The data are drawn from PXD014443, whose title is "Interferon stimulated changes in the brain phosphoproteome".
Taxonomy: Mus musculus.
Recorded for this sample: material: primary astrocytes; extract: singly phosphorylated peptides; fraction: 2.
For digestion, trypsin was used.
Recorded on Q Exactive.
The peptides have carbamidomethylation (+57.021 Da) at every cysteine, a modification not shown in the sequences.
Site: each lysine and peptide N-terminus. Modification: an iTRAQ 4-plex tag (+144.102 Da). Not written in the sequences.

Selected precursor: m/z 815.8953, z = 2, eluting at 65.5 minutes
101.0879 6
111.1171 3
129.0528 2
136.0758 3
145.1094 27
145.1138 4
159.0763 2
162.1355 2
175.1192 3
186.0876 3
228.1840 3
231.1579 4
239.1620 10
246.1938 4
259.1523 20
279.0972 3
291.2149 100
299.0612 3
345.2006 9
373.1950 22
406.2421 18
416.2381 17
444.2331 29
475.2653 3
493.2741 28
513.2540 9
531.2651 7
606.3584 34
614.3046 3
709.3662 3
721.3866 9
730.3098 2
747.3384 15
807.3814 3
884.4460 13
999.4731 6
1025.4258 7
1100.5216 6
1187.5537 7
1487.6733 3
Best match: NNASTDYDLSDK
Match confidence: 0.99
Mods: only the fixed ones
Formula: C62[13C]6H107N17[15N]2O27
Mass error: +2.1 ppm
Precursor neutral mass: 1629.776 Da
Order not shown by the fragments: none
Marked peaks:
mz,ion
136.0758,immonium Y
145.1094,tag ion
159.0763,int AS
186.0876,int NA
231.1579,a1
259.1523,b1
279.0972,int DY
291.2149,y1
345.2006,a2
373.1950,b2
406.2421,y2
416.2381,a3
444.2331,b3
475.2653,y3-H2O
493.2741,y3
513.2540,b4-H2O
531.2651,b4
606.3584,y4
614.3046,b5-H2O
721.3866,y5
730.3098,b6-NH3
747.3384,b6
807.3814,precursor-NH3 2+
884.4460,y6
999.4731,y7
1025.4258,b8
1100.5216,y8
1187.5537,y9